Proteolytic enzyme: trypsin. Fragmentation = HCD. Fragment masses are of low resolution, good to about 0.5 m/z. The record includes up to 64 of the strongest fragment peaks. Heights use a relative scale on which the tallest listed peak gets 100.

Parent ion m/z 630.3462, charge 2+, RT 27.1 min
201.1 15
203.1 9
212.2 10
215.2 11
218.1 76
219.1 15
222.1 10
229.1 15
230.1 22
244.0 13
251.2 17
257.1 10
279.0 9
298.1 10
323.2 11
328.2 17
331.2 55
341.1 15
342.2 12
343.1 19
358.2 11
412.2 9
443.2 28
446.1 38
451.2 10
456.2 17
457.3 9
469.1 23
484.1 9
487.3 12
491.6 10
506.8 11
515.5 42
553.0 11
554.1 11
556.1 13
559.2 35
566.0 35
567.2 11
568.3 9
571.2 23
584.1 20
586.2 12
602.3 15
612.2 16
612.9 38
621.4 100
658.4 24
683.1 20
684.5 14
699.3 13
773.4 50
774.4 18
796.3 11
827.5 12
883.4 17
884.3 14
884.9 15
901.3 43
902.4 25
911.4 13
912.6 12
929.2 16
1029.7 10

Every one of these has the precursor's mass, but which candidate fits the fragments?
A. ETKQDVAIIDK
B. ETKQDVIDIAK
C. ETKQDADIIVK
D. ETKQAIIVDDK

Selected: B, ETKQDVIDIAK. Counting the matched b and y ions gives 11 for A, 14 for B, 9 for C and 8 for D.

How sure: 0.99
Peak labels: 218.1: y2, 331.2: y3, 446.1: y4, 559.2: y5, 658.4: y6, 773.4: y7, 901.3: y8, 451.2: y8²⁺, 1029.7: y9, 515.5: y9²⁺, 566.0: y10²⁺, 487.3: b4, 602.3: b5, 201.1: y2-NH3, 883.4: y8-H2O, 341.1: b3-H2O, 469.1: b4-H2O, 796.3: b7-H2O, 911.4: b8-H2O, 203.1: a2, 621.4: precursor-H2O²⁺, 774.4: y7 13C, 902.4: y8 13C